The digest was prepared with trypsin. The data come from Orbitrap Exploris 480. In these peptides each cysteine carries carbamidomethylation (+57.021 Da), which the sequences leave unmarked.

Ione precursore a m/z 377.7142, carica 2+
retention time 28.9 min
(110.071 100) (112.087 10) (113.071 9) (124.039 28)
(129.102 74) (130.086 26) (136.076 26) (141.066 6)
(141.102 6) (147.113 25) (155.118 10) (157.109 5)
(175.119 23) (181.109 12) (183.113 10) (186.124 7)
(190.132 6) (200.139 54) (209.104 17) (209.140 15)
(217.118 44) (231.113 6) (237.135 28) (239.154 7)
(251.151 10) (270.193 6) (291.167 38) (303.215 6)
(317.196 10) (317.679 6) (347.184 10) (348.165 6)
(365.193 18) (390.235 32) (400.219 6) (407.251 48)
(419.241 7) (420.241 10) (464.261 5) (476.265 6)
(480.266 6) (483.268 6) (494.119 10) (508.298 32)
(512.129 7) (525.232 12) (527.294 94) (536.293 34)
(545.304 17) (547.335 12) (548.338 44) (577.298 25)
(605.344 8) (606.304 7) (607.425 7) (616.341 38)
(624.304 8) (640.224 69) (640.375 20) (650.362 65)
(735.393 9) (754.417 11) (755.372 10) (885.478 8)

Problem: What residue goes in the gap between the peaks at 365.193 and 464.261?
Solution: Gap of 99.068 observed, consistent with residue mass 99.068 for valine (V).

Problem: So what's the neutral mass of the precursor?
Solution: 753.414 Da, found by subtracting 1.00728 from the m/z and multiplying the difference by 2.

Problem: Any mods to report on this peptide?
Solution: Negative.

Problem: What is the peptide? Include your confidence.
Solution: NLHVSGK (secure)

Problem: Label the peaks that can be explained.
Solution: H immonium 110.071, y1-H2O 129.102, y1-NH3 130.086, y1 147.113, y2-H2O 186.124, a2 200.139, y3 291.167, b3-H2O 347.184, b3-NH3 348.165, b3 365.193, y4 390.235, b4 464.261, y5 527.294, y6 640.375, precursor 754.417

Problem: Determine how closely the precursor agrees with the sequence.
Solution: From the calculated m/z, 377.7139, an error of +0.7 ppm follows.

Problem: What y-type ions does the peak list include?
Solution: y1, y3, y4, y5 and y6.

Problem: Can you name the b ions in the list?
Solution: b3 and b4.